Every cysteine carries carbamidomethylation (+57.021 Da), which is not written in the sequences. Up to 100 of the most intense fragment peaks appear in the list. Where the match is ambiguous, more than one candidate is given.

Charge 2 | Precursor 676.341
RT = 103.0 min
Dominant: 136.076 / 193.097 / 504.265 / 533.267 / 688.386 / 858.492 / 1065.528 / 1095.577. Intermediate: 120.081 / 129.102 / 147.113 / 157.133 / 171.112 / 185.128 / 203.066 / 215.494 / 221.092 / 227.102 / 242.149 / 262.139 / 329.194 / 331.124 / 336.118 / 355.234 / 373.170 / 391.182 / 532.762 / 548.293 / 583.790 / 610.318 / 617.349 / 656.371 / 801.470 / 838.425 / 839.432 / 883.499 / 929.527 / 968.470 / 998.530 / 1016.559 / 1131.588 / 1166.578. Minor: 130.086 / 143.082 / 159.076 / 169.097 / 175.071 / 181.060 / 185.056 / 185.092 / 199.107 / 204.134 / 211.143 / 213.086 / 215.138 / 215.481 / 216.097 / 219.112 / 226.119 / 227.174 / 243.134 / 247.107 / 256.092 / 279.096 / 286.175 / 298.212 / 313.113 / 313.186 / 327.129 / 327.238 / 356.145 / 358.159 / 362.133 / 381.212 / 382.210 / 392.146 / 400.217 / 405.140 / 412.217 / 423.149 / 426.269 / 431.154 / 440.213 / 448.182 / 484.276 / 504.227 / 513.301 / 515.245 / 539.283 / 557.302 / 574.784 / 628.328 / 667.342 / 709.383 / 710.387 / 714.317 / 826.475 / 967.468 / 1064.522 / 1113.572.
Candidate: GYDSAGIAIIEN(deam)K
Conf.: confident, 99%
Formula: C59H94N14O22; Theoretical neutral mass: 1350.6667 Da; Explained intensity: 58%; Order not shown by the fragments: G1-Y2
Labelled peaks: y1 at 147.113, y2 at 262.139, y3 at 391.182, y4 at 504.265, y5 at 617.349, y6 at 688.386, y7 at 801.470, y8 at 858.492, y9 at 929.527, y10 at 1016.559, y11 at 1131.588, b2 at 221.092, b3 at 336.118, b4 at 423.149, y1-H2O at 129.102, y1-NH3 at 130.086, y3-H2O at 373.170, y11-H2O at 1113.572, b4-H2O at 405.140, a2 at 193.097, int. IA-CO at 157.133, int. SA at 159.076, int. GI at 171.112, int. DS-CO at 175.071, int. DS-H2O at 185.056, int. IA at 185.128, int. DS at 203.066, int. IE-CO at 215.138, int. SAG at 216.097, int. II at 227.174, int. AGI at 242.149, int. IE at 243.134, int. YD at 279.096, int. IAI at 298.212, int. AGIA at 313.186, int. DSAG at 331.124, int. GIAI at 355.234, int. IEN(deam) at 358.159, immonium Y at 136.076

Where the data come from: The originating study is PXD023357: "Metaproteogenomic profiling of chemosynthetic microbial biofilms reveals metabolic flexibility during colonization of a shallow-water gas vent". The peptides come from proteins digested with trypsin.